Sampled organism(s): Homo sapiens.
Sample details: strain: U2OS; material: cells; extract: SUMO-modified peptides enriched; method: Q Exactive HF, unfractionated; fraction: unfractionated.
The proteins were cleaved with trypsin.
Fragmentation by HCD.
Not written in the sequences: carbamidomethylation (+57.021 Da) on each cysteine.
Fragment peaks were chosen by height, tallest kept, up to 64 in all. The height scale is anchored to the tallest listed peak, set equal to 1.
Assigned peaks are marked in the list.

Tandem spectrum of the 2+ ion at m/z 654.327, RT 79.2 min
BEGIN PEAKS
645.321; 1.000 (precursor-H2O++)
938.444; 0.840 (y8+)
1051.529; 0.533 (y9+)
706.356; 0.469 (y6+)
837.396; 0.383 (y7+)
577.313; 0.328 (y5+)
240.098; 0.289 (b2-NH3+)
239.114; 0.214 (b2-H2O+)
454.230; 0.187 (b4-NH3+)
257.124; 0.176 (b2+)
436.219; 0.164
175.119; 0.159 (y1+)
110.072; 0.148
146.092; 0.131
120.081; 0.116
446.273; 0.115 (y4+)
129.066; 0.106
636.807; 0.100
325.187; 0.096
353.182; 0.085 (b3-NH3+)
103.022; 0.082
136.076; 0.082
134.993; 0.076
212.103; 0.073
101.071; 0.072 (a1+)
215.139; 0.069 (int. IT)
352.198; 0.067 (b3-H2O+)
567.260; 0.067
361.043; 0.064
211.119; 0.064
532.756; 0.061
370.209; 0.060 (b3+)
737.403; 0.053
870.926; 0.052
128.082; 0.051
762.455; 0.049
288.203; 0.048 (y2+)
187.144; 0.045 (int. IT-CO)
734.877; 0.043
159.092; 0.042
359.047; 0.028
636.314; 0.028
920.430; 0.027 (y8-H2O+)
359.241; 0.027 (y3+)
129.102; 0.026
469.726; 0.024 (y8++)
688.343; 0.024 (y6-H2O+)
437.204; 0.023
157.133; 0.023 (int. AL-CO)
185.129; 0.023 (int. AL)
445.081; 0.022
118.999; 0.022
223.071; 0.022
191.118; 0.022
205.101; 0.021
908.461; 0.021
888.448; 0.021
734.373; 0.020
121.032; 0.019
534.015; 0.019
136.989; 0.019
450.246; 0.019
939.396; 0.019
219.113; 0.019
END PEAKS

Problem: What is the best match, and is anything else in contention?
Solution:
1. QQITMEMSALR, confident, 99%

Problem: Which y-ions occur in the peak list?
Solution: y1, y2, y3, y4, y5, y6, y7, y8 and y9.

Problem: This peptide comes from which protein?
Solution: Zinc finger protein 106 (ZNF106, Q9H2Y7), residues 1096 to 1106.

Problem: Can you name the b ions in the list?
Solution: b2 and b3.